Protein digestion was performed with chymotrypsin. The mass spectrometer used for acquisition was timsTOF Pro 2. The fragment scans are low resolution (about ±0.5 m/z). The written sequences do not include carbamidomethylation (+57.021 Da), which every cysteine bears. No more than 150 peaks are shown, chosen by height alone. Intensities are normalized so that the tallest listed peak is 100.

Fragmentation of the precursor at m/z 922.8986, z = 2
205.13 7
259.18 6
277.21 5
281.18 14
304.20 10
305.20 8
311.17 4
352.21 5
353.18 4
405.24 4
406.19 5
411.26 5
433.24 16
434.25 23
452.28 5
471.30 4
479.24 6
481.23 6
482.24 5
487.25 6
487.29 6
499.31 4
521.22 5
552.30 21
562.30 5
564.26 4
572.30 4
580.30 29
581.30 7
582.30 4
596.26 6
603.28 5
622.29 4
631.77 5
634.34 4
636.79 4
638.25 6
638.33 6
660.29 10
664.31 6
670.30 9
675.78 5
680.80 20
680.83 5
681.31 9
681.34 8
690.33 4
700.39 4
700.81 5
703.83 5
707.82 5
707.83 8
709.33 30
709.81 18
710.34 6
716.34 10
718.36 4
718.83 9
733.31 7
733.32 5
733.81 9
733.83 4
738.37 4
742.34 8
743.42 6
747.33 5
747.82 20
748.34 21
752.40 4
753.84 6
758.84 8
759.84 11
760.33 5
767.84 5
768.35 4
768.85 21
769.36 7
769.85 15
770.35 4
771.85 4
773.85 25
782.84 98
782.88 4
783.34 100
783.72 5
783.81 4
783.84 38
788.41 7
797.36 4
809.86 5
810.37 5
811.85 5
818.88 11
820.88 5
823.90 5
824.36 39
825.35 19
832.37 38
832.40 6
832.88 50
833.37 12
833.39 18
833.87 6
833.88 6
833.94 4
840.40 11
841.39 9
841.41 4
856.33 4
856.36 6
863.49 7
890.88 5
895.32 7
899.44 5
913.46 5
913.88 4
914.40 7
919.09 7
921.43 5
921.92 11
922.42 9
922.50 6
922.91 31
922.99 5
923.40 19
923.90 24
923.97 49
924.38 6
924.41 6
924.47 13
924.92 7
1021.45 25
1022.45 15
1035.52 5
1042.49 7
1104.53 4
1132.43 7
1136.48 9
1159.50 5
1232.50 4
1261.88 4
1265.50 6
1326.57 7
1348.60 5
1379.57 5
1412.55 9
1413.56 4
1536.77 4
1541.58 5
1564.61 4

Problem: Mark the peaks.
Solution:
ion	m/z
b14++	782.84
b7	824.36
b15++	832.37
b6	709.33
b5	580.30
y9	1021.45
a5	552.30
b7 isotope	825.35
b4	433.24
y9 isotope	1022.45
y2	281.18
b3	304.20
y12	1412.55
a6	681.31
y10	1136.48
b5 isotope	581.30
b2	205.13
y11	1265.50
y13	1541.58
b5-H2O	562.30
y3	352.21
a4	405.24
y7	768.35
y5-H2O	564.26
y5	582.30
y12 isotope	1413.56
b14	1564.61

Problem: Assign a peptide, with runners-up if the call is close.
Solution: GFVEFEDPRDADDAVY (confident, 99%)

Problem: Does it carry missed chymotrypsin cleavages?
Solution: Missed cleavage count: 2; located after F2 and F5.